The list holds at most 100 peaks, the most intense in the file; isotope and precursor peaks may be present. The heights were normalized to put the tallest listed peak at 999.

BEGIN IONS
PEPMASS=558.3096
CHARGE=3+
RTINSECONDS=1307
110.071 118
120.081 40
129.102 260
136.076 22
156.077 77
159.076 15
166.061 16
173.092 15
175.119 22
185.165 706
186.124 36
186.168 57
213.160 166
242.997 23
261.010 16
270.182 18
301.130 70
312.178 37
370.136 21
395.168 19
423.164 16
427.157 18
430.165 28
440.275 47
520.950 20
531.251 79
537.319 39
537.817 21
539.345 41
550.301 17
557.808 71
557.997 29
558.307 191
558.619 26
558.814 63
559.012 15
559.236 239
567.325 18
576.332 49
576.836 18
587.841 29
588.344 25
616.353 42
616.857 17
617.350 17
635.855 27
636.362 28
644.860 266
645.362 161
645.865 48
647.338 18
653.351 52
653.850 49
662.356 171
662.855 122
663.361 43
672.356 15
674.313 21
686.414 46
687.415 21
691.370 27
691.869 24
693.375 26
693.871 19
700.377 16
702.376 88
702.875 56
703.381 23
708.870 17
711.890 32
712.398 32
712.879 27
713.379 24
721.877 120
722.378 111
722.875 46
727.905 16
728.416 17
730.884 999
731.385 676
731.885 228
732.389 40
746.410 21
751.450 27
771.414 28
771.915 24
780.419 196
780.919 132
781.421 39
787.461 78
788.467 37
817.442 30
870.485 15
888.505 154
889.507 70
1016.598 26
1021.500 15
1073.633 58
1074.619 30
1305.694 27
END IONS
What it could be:
- LVGDGGTGKTTFVKRH - 99%
Formula: C73H121N23O22
Precursor mass error: +0.8 ppm
From protein: GTP-binding nuclear protein Ran (RAN, P62826)
Residues: 15-30
Protein's organism: Homo sapiens
Measured neutral mass: 1671.907 Da
Residues the ladder does not order: none
Identified fragments: [(156.077, "y1"), (312.178, "y2"), (440.275, "y3"), (539.345, "y4"), (686.414, "y5"), (787.461, "y6"), (888.505, "y7"), (1016.598, "y8"), (1073.633, "y9"), (537.319, "y9^2+"), (587.841, "y10^2+"), (616.353, "y11^2+"), (644.860, "y12^2+"), (702.376, "y13^2+"), (730.884, "y14^2+"), (780.419, "y15^2+"), (213.160, "b2"), (270.182, "b3"), (870.485, "y7-18"), (635.855, "y12-18^2+"), (693.375, "y13-18^2+"), (721.877, "y14-18^2+"), (771.414, "y15-18^2+"), (185.165, "a2"), (558.307, "parent^3+"), (159.076, "internal GT"), (186.124, "internal GK"), (110.071, "immonium H"), (120.081, "immonium F"), (186.168, "a2 isotope"), (537.817, "y9^2+ isotope"), (588.344, "y10^2+ isotope"), (616.857, "y11^2+ isotope"), (636.362, "y12-18^2+ isotope"), (645.362, "y12^2+ isotope"), (645.865, "y12^2+ 2nd isotope"), (687.415, "y5 isotope"), (693.871, "y13-18^2+ isotope"), (702.875, "y13^2+ isotope"), (703.381, "y13^2+ 2nd isotope"), (722.378, "y14-18^2+ isotope"), (722.875, "y14-18^2+ 2nd isotope"), (731.385, "y14^2+ isotope"), (731.885, "y14^2+ 2nd isotope"), (732.389, "y14^2+ 3rd isotope"), (771.915, "y15-18^2+ isotope"), (780.919, "y15^2+ isotope"), (781.421, "y15^2+ 2nd isotope"), (788.467, "y6 isotope"), (889.507, "y7 isotope")]

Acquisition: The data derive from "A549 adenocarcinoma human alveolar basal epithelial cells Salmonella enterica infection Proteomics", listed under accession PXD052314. The study covers Escherichia coli and Homo sapiens. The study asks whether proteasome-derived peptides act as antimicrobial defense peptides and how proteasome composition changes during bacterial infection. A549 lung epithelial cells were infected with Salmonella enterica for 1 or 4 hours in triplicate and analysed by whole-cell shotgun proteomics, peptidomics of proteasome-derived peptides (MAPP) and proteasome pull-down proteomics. Experimental condition: strain: A549; material: cells. Take into account that no protease digestion was applied to these peptides. Fragment spectra were generated by HCD and measured on Orbitrap Exploris 480.